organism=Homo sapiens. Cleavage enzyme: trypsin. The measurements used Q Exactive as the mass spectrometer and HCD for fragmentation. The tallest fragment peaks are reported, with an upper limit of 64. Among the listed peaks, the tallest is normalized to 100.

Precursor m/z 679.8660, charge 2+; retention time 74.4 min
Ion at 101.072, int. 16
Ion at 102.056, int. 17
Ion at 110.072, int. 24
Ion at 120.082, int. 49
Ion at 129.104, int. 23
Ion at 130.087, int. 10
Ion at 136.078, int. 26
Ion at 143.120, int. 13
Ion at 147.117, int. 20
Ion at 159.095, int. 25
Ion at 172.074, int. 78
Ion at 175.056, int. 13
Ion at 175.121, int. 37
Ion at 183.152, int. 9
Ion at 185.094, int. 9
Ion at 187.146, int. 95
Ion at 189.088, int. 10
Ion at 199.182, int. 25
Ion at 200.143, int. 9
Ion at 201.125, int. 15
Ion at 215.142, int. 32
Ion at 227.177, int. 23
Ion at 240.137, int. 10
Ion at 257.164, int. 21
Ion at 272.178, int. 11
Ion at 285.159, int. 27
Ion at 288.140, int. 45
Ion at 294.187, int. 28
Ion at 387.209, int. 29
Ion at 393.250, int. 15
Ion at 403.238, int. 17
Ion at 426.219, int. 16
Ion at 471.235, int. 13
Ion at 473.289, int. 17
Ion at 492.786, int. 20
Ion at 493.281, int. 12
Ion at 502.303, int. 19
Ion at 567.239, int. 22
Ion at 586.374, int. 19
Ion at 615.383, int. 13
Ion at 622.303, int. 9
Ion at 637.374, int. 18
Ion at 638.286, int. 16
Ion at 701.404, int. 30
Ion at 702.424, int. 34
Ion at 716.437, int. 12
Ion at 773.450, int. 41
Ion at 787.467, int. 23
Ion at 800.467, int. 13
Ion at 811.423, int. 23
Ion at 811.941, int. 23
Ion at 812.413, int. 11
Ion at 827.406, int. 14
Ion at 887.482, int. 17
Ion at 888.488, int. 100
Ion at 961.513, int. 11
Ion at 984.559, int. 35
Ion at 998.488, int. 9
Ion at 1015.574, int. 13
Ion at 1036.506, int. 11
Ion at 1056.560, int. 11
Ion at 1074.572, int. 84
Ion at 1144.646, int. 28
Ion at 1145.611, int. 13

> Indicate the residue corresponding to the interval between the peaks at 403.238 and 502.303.
The peaks are 99.065 apart, matching valine (V) with residue mass 99.068.

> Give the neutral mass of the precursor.
Result 1357.717 Da; calc: (m/z − 1.00728) × 2.

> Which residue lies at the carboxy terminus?
Arginine, R.

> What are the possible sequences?
1) GNIWDASLVVER [0.99]

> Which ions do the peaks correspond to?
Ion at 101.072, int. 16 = n/a
Ion at 102.056, int. 17 = immonium E
Ion at 110.072, int. 24 = n/a
Ion at 120.082, int. 49 = n/a
Ion at 129.104, int. 23 = n/a
Ion at 130.087, int. 10 = n/a
Ion at 136.078, int. 26 = n/a
Ion at 143.120, int. 13 = n/a
Ion at 147.117, int. 20 = n/a
Ion at 159.095, int. 25 = immonium W
Ion at 172.074, int. 78 = b(2)
Ion at 175.056, int. 13 = n/a
Ion at 175.121, int. 37 = y(1)
Ion at 183.152, int. 9 = n/a
Ion at 185.094, int. 9 = n/a
Ion at 187.146, int. 95 = n/a
Ion at 189.088, int. 10 = n/a
Ion at 199.182, int. 25 = n/a
Ion at 200.143, int. 9 = n/a
Ion at 201.125, int. 15 = n/a
Ion at 215.142, int. 32 = n/a
Ion at 227.177, int. 23 = n/a
Ion at 240.137, int. 10 = n/a
Ion at 257.164, int. 21 = a(3)
Ion at 272.178, int. 11 = n/a
Ion at 285.159, int. 27 = b(3)
Ion at 288.140, int. 45 = n/a
Ion at 294.187, int. 28 = n/a
Ion at 387.209, int. 29 = n/a
Ion at 393.250, int. 15 = n/a
Ion at 403.238, int. 17 = y(3)
Ion at 426.219, int. 16 = n/a
Ion at 471.235, int. 13 = b(4)
Ion at 473.289, int. 17 = n/a
Ion at 492.786, int. 20 = n/a
Ion at 493.281, int. 12 = n/a
Ion at 502.303, int. 19 = y(4)
Ion at 567.239, int. 22 = n/a
Ion at 586.374, int. 19 = n/a
Ion at 615.383, int. 13 = y(5)
Ion at 622.303, int. 9 = n/a
Ion at 637.374, int. 18 = n/a
Ion at 638.286, int. 16 = n/a
Ion at 701.404, int. 30 = n/a
Ion at 702.424, int. 34 = y(6)
Ion at 716.437, int. 12 = n/a
Ion at 773.450, int. 41 = y(7)
Ion at 787.467, int. 23 = n/a
Ion at 800.467, int. 13 = n/a
Ion at 811.423, int. 23 = n/a
Ion at 811.941, int. 23 = n/a
Ion at 812.413, int. 11 = n/a
Ion at 827.406, int. 14 = n/a
Ion at 887.482, int. 17 = n/a
Ion at 888.488, int. 100 = y(8)
Ion at 961.513, int. 11 = n/a
Ion at 984.559, int. 35 = n/a
Ion at 998.488, int. 9 = n/a
Ion at 1015.574, int. 13 = n/a
Ion at 1036.506, int. 11 = n/a
Ion at 1056.560, int. 11 = y(9)-H2O
Ion at 1074.572, int. 84 = y(9)
Ion at 1144.646, int. 28 = n/a
Ion at 1145.611, int. 13 = n/a

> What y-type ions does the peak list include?
y1, y3, y4, y5, y6, y7, y8 and y9.

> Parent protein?
Nuclear pore complex protein Nup155 (NUP155, O75694), residues 675 to 686.